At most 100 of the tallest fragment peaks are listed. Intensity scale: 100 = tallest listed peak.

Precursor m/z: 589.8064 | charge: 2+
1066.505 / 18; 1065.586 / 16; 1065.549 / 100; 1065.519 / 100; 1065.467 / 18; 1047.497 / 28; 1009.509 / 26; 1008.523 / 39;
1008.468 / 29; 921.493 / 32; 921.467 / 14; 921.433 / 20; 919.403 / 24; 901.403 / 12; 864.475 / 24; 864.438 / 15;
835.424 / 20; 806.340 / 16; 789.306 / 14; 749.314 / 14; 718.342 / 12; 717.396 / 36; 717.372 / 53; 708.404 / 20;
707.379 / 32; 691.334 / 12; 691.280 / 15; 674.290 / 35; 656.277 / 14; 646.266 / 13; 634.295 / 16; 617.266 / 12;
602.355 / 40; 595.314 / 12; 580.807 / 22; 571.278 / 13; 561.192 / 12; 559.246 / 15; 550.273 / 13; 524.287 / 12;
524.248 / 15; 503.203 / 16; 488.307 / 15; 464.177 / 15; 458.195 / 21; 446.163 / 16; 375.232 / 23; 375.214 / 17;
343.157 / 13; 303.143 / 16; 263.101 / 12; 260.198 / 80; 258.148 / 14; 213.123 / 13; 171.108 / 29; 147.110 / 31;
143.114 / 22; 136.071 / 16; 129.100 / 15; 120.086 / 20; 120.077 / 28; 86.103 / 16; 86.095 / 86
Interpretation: IGSGFDNIDIK
Chance of being right: 99%
Theoretical neutral mass: 1177.5979 Da | Share of listed intensity explained: 37% | Source protein: C-terminal-binding protein 1 (CTBP1, Q13363) | Position in protein: 98-108 | Organism: Homo sapiens | Stretches of unproven order: G2-S3, I8-D9, I10-K11
Assignments:
- 260.20: y2 +IK
- 488.31: y4 +ID
- 602.36: y5 +N
- 717.37: y6 +D
- 864.44: y7 +F
- 921.47: y8 +G
- 1065.52: y10 +GS
- 258.15: b3 +IGS
- 919.40: b9
- 129.10: y1-H2O
- 1047.50: y10-H2O
- 559.25: b6-H2O
- 674.29: b7-NH3
- 901.40: b9-H2O
- 580.81: precursor-H2O 2+
- 86.10: Imm-L/I

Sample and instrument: Taxonomy: Homo sapiens. Sample details: material: induced pluripotent stem cells; strain: 32R1-P32. The peptides result from digestion with trypsin. The instrument in this experiment was TripleTOF 5600.